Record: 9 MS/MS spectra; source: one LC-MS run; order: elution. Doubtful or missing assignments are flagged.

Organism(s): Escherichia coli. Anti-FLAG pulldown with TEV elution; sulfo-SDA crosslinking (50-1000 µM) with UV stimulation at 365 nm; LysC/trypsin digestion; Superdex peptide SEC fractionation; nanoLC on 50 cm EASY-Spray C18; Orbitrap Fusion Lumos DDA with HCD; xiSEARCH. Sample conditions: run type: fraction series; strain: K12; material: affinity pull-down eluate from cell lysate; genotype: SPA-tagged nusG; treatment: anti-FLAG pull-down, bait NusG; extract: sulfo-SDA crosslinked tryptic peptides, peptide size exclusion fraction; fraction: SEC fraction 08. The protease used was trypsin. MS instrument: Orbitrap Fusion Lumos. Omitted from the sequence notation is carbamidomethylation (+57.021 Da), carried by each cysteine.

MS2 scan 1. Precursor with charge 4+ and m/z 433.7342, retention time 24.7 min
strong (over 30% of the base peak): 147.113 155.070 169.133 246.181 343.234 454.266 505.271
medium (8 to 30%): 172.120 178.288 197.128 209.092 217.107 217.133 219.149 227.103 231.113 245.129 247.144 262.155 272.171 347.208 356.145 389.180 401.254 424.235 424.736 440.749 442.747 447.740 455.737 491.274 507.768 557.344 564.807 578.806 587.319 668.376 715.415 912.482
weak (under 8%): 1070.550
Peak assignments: none made
Match: not identified
Precursor neutral mass: 1730.908 Da

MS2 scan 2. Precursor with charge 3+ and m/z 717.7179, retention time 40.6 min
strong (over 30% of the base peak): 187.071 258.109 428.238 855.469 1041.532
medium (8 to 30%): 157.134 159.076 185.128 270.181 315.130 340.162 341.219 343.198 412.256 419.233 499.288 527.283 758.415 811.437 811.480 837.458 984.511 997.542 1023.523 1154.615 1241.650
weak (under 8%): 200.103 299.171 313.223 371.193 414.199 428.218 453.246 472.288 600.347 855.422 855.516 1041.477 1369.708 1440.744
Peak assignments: none made
Match: none found
Precursor neutral mass: 2150.132 Da

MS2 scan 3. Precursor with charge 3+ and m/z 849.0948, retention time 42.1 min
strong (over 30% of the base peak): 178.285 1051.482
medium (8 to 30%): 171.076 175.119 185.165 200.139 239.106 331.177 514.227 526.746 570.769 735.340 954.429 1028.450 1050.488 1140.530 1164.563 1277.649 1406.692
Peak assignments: y1 175.119, y8 954.429, y9 1051.482, y10 1164.563, y11 1277.649, y12 1406.692
Match: LKPGQDSIHYEILPGGQVFMCR
Reliability: very likely
Precursor neutral mass: 2544.263 Da

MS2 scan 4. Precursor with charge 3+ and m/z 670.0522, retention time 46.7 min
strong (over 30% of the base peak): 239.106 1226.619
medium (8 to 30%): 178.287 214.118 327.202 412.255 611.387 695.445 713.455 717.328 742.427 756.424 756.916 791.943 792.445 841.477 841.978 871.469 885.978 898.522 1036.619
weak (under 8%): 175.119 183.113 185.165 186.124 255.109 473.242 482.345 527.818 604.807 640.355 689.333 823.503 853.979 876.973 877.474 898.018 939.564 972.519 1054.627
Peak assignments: none made
Match: no peptide assigned
Precursor neutral mass: 2007.135 Da

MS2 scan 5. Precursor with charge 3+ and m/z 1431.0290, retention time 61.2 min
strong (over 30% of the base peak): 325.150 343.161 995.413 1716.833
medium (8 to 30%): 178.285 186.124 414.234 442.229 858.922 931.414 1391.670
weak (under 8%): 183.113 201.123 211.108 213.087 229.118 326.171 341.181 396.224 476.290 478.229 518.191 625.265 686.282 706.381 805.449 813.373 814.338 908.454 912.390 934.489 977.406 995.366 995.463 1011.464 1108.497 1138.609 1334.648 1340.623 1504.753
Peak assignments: none made
Match: no reliable match
Precursor neutral mass: 4290.065 Da

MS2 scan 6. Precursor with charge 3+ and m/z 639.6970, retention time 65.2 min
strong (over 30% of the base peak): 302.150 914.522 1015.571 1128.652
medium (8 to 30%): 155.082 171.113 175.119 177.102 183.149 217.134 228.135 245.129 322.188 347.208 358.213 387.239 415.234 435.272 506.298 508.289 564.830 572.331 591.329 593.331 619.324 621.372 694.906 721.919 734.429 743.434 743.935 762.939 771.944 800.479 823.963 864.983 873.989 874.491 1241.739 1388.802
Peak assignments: none made
Match: not identified
Precursor neutral mass: 1916.069 Da

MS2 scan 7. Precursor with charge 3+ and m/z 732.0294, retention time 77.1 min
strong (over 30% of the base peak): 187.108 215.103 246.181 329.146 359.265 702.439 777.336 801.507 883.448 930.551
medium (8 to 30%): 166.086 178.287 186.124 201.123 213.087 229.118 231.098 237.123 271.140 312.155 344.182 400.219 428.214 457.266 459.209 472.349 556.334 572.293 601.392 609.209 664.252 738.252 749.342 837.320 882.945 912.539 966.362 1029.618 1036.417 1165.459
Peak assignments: none made
Match: unidentified
Precursor neutral mass: 2193.066 Da

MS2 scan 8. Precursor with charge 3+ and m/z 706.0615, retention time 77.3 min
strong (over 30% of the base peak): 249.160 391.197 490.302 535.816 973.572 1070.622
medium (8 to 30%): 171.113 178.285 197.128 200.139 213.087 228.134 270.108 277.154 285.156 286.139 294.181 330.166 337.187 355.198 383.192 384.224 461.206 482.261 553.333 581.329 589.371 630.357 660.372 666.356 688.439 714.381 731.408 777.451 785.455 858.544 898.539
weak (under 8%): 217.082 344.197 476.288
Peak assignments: none made
Match: unidentified
Precursor neutral mass: 2115.163 Da

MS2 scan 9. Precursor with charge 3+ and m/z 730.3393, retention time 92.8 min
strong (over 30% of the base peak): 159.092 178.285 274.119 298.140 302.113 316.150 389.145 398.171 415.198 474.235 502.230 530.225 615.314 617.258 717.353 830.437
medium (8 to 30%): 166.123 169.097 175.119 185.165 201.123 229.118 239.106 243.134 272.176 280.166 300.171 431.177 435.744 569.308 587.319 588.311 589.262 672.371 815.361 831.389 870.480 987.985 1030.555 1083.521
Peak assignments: none made
Match: no confident match
Precursor neutral mass: 2187.996 Da